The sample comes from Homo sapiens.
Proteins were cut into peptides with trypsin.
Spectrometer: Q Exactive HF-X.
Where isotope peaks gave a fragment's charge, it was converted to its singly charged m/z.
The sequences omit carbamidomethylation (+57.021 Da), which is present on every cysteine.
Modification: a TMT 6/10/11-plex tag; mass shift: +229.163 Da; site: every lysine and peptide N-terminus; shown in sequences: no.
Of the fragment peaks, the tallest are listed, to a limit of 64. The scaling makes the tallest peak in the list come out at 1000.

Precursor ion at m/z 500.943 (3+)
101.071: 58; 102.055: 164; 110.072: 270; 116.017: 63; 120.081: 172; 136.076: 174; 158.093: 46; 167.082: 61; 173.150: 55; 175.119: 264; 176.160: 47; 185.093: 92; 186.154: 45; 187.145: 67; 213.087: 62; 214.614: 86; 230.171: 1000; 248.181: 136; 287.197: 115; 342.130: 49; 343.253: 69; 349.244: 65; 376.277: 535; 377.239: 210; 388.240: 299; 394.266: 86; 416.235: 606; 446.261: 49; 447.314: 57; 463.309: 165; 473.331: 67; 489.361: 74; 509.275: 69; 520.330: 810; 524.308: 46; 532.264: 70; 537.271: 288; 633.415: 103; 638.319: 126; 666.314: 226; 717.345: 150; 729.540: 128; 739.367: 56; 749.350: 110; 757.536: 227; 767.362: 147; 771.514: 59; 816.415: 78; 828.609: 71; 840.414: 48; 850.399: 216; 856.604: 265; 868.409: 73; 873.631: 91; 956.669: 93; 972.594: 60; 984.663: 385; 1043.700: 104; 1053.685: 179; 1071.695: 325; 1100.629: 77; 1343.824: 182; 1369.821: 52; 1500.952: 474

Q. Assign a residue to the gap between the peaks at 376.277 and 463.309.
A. The residue matching the gap of 87.032 is serine (S), residue mass 87.032.

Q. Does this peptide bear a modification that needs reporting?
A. None.

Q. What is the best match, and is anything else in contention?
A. FCETTIGSK [near certain, 99%]

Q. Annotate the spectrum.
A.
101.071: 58 ?; 102.055: 164 E immonium; 110.072: 270 ?; 116.017: 63 ?; 120.081: 172 F immonium; 136.076: 174 ?; 158.093: 46 ?; 167.082: 61 ?; 173.150: 55 ?; 175.119: 264 ?; 176.160: 47 ?; 185.093: 92 ?; 186.154: 45 ?; 187.145: 67 ?; 213.087: 62 ?; 214.614: 86 ?; 230.171: 1000 cleaved tag; 248.181: 136 ?; 287.197: 115 ?; 342.130: 49 ?; 343.253: 69 ?; 349.244: 65 a1; 376.277: 535 y1; 377.239: 210 b1; 388.240: 299 ?; 394.266: 86 ?; 416.235: 606 ?; 446.261: 49 ?; 447.314: 57 ?; 463.309: 165 y2; 473.331: 67 ?; 489.361: 74 ?; 509.275: 69 a2; 520.330: 810 y3; 524.308: 46 ?; 532.264: 70 ?; 537.271: 288 b2; 633.415: 103 y4; 638.319: 126 a3; 666.314: 226 b3; 717.345: 150 ?; 729.540: 128 ?; 739.367: 56 a4; 749.350: 110 b4-H2O; 757.536: 227 ?; 767.362: 147 b4; 771.514: 59 ?; 816.415: 78 ?; 828.609: 71 ?; 840.414: 48 a5; 850.399: 216 b5-H2O; 856.604: 265 ?; 868.409: 73 b5; 873.631: 91 ?; 956.669: 93 ?; 972.594: 60 ?; 984.663: 385 ?; 1043.700: 104 ?; 1053.685: 179 ?; 1071.695: 325 ?; 1100.629: 77 ?; 1343.824: 182 ?; 1369.821: 52 ?; 1500.952: 474 ?

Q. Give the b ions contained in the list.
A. b1, b2, b3, b4 and b5.

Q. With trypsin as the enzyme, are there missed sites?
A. There are none.